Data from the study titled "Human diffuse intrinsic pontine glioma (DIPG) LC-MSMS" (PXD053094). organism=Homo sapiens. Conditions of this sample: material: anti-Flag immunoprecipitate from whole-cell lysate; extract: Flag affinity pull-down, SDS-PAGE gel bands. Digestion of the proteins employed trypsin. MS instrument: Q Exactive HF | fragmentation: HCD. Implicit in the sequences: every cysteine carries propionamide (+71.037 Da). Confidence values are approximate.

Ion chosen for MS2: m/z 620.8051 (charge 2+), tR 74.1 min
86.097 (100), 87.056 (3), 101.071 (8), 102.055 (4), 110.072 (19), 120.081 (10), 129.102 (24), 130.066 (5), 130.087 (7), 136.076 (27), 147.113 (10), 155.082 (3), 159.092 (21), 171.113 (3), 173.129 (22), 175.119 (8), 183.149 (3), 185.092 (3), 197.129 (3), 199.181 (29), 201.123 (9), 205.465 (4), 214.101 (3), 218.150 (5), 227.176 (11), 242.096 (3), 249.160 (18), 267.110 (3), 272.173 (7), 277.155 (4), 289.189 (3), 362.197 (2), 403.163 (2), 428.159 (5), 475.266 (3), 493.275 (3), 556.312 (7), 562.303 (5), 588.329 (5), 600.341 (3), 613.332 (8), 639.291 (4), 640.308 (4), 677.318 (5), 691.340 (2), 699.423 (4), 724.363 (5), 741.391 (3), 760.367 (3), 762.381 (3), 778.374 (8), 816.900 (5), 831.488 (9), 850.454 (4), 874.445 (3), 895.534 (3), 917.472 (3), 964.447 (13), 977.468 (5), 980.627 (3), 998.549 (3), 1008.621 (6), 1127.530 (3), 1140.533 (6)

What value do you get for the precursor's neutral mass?
Neutral mass = 2 × (m/z − 1.00728) = 1239.596 Da.

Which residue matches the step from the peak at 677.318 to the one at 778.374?
Gap 101.056: threonine (T), residue mass 101.048.

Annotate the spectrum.
147.113  y1
562.303  y4
677.318  y5
778.374  y6
964.447  y7
1127.530  y8
277.155  b2
129.102  y1-H2O
130.087  y1-NH3
760.367  y6-H2O
249.160  a2
403.163  int(WTD)
86.097  Imm-L/I
101.071  Imm-Q
136.076  Imm-Y
159.092  Imm-W

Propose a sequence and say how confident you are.
1. IYWTDWQTK | very high

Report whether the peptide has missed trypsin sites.
No.

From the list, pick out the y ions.
y1, y4, y5, y6, y7 and y8.

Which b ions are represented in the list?
b2.

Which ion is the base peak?
Assignment for m/z 86.097: Imm-L/I, i.e. the immonium ion of leucine or isoleucine.